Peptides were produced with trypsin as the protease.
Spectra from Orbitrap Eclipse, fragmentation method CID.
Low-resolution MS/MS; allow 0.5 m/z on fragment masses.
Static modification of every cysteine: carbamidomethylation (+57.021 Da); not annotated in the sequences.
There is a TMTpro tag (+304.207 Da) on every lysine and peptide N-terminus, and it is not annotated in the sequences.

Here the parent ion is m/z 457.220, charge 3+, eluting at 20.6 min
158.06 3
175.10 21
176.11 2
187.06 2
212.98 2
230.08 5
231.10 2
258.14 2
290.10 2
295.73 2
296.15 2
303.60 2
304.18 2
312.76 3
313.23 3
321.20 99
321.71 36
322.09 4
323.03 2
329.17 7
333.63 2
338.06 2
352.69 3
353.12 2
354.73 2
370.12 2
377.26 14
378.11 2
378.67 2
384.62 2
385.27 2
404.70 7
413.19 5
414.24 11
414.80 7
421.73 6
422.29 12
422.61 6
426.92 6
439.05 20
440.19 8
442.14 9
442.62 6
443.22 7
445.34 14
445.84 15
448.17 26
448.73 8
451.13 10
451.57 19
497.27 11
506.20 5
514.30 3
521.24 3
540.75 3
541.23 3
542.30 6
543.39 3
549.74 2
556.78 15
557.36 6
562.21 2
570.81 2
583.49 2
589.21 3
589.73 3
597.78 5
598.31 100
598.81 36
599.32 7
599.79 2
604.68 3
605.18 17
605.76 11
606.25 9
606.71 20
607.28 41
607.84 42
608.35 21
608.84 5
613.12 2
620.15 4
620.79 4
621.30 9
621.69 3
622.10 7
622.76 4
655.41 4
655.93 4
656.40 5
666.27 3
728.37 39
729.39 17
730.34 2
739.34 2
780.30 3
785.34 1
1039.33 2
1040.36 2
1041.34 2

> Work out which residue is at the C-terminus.
R = arginine.

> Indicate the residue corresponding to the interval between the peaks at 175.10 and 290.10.
It works out to 115.00, which fits aspartate (D) (residue mass 115.03).

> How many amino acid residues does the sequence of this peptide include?
8 residues long.

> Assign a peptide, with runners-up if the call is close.
RENCESDR
ID confidence: 99%

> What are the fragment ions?
y1 = 175.10, y2 = 290.10, y5++ = 333.63, y3 = 377.26, y3 iso1 = 378.11, precursor-H2O+++ = 451.57, b5++ = 497.27, y4 = 506.20, b6++ = 540.75, b7++ = 598.31, y5 = 666.27, y6 = 780.30

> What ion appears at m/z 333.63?
Assignment for m/z 333.63: y5++, i.e. the last 5 residues (CESDR), charge 2+.

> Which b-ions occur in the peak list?
b5, b6 and b7.

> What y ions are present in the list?
y1, y2, y3, y4, y5 and y6.